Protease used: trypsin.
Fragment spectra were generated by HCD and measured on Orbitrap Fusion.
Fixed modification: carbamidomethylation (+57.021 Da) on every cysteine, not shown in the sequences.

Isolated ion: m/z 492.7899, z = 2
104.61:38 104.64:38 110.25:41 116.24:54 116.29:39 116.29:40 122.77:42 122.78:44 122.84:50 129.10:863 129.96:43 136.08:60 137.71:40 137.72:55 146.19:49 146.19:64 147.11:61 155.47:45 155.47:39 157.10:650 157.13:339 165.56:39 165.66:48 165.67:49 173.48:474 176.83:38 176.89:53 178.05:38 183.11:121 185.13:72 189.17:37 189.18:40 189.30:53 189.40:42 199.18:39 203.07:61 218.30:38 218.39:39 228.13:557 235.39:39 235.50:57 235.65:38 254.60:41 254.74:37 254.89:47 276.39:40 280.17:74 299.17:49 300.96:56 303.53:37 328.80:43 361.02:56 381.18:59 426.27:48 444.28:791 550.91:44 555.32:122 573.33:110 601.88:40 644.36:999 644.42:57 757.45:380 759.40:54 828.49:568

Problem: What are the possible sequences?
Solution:
1) GVAIAEPTVK | firm, 99%

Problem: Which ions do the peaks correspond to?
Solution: y6 (644.36); a2 (129.10); y4 (444.28); b2 (157.10); y8 (828.49); b3 (228.13); y7 (757.45); int. AI-CO (157.13); y5-H2O (555.32); y5 (573.33); int. AI (185.13); y1 (147.11); y4-H2O (426.27)

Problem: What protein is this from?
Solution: Adenylyl-sulphate reductase, alpha subunit (aprA, Q72DT2), residues 12 to 21.